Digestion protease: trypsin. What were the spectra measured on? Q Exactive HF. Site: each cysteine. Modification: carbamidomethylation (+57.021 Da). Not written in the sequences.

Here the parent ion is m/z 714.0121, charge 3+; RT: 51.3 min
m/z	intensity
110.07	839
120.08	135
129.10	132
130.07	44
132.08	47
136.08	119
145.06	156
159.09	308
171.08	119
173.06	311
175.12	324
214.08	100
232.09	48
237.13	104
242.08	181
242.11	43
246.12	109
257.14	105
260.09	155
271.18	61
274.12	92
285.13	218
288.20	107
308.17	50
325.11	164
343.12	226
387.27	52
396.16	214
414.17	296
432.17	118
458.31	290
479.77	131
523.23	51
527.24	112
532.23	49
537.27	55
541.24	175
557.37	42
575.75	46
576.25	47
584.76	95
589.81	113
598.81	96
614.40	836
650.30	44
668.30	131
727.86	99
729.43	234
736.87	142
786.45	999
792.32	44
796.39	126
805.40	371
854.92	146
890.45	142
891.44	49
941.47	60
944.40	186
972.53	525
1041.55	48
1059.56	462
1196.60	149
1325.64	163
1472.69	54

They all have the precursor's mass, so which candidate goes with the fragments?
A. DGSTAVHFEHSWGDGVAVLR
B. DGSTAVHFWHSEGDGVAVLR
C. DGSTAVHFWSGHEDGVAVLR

(A)
Matching the b and y ions to the spectrum gives 25 for A, 18 for B and 17 for C.

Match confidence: 99%
Peak identities: 786.45: y8 | 110.07: immonium H | 614.40: y6 | 972.53: y9 | 1059.56: y10 | 805.40: y14^2 | 175.12: y1 | 173.06: b2 | 159.09: immonium W | 414.17: b5-H2O | 458.31: y4 | 729.43: y7 | 343.12: b4-H2O | 285.13: HF internal | 944.40: b9 | 242.08: b3-H2O | 541.24: b10^2 | 1325.64: y12 | 145.06: a2 | 260.09: b3 | 1196.60: y11 | 854.92: y15^2 | 890.45: y16^2 | 736.87: y13^2 | 120.08: immonium F | 668.30: b7 | 796.39: y14-H2O^2 | 432.17: b5 | 589.81: y11-H2O^2 | 246.12: SW-CO internal | 288.20: y2 | 257.14: HF-CO internal | 237.13: VH internal | 727.86: y13-H2O^2 | 598.81: y11^2 | 584.76: b11^2 | 274.12: SW internal | 271.18: y2-NH3 | 387.27: y3 | 308.17: AVH internal | 532.23: b10-H2O^2 | 1041.55: y10-H2O | 232.09: a3 | 576.25: b11-H2O^2 isotope | 575.75: b11-H2O^2 | 792.32: b15^2 | 557.37: y5